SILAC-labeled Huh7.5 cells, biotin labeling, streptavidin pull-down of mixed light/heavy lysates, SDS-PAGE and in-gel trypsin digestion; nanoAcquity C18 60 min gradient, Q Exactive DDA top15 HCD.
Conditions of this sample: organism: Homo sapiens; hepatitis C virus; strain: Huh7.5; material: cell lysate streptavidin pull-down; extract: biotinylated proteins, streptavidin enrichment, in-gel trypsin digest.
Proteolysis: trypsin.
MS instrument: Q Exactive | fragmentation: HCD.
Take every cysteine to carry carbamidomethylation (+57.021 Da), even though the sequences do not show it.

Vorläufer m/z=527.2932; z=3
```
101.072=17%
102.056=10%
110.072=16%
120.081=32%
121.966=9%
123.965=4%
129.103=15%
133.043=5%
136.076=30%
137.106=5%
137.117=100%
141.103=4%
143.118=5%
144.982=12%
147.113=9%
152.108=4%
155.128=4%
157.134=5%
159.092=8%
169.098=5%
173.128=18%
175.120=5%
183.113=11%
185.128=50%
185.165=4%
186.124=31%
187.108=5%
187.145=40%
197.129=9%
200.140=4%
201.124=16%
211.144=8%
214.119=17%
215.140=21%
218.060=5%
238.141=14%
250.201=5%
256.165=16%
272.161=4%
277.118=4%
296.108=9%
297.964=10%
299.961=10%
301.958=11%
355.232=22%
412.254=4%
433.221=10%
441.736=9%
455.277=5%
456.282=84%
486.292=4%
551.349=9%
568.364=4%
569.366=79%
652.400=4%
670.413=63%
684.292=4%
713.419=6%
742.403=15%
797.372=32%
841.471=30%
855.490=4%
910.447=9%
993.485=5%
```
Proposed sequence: IK(+8)GCTDNLTLTVAR(+10)
Reliability: 0.98
Not ruled out: -
Modified residues: a heavy SILAC label on K2 and a heavy SILAC label on R14
Chemical formula: C53[13C]12H116N14[15N]6O22S
Precursor error: +3.7 ppm
Explained intensity: 36%
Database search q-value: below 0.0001
From protein: PDZ and LIM domain protein 1 (PDLIM1, O00151)
Protein positions: 70-83
Measured neutral mass: 1578.858 Da
Residues the ladder does not order: I1-K2, G3-N7
Marked peaks: 456.282: y4 | 569.366: y5 | 670.413: y6 | 185.128: y1 | 797.372: b7 | 355.232: y3 | 256.165: y2 | 133.043: imm C(cam) | 250.201: b2 | 993.485: b9-H2O | 272.161: int(TVA) | 652.400: y6-H2O